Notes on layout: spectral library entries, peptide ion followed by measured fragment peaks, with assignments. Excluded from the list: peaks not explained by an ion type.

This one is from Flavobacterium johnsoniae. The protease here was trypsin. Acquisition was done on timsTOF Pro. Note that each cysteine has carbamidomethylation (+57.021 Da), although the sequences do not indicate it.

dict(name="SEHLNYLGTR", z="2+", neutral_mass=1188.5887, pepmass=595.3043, ions=[(336.1298,18,"b3-H2O"),(354.1416,60,"b3"),(365.1959,11,"internal-HLN"),(429.2449,6,"y4-NH3"),(446.2760,24,"y4"),(478.7432,12,"y8-NH3++"),(487.2589,57,"y8++"),(551.7796,11,"y9++"),(586.2970,16,"p-H2O++"),(609.3391,13,"y5"),(706.3469,7,"y6-NH3"),(723.3773,96,"y6"),(836.4612,100,"y7"),(973.5221,20,"y8")])
Probability correct: 99%

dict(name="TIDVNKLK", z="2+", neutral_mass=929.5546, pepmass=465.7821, ions=[(330.1681,9,"b3"),(358.7188,8,"y6++"),(502.3377,6,"y4"),(601.4030,22,"y5"),(699.3990,4,"y6-NH3"),(716.4299,100,"y6"),(829.5147,4,"y7")])
Probability correct: 98%